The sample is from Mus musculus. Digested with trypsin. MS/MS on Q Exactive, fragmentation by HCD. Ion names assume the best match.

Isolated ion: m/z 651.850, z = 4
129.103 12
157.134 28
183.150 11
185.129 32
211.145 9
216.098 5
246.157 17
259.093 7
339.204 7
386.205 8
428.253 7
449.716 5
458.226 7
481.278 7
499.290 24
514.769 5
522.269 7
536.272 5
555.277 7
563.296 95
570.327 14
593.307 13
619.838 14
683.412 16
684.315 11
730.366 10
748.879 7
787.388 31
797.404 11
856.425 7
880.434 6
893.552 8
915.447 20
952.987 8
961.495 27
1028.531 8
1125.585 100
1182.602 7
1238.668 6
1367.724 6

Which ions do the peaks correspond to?
246.16 y2; 522.27 y4; 593.31 y5; 730.37 y6; 787.39 y7; 915.45 y8; 458.23 y8 2+; 1028.53 y9; 514.77 y9 2+; 1125.59 y10; 563.30 y10 2+; 1238.67 y11; 619.84 y11 2+; 1367.72 y12; 748.88 y13 2+; 856.43 y15 2+; 961.50 y17 2+; 185.13 b2; 570.33 b6; 683.41 b7; 893.55 b9; 449.72 y8-NH3 2+; 952.99 y17-NH3 2+; 157.13 a2; 183.15 internal IP-CO; 211.15 internal IP; 216.10 internal SQ; 259.09 internal EE; 339.20 internal PLQ; 386.21 internal AGEK; 428.25 internal GEKI; 555.28 internal PLSQE

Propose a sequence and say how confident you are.
IAAGEKIPLSQEEIPLQGHAFEAR [99%]

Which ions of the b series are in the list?
b2, b6, b7 and b9.

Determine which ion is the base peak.
Ion: y10. m/z: 1125.585. Corresponds to the last 10 residues (PLQGHAFEAR), charge 1+.